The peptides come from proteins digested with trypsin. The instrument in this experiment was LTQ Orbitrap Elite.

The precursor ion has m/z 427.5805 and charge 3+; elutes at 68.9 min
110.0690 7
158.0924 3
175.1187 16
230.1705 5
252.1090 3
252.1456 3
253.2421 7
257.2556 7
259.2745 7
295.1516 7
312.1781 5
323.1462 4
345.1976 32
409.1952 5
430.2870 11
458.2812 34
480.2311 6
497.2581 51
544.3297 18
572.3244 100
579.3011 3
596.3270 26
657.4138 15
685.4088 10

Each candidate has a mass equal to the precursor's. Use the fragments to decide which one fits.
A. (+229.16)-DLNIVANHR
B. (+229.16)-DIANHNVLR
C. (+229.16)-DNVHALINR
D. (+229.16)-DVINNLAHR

A, that is, (+229.16)-DLNIVANHR. Matched b and y ions per candidate: 8 for A, 3 for B, 2 for C and 3 for D.

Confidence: very high, 99%
Fragment matches: {"b(3)": 572.3244, "y(4)": 497.2581, "b(2)": 458.2812, "b(1)": 345.1976, "y(5)": 596.3270, "a(3)": 544.3297, "y(1)": 175.1187, "a(4)": 657.4138, "a(2)": 430.2870, "b(4)": 685.4088, "y(2)-NH3": 295.1516, "y(4)-NH3": 480.2311, "intact tag": 230.1705, "y(2)": 312.1781, "y(3)-NH3": 409.1952, "internal ANH": 323.1462, "y(5)-NH3": 579.3011, "internal NH": 252.1090, "y(1)-NH3": 158.0924}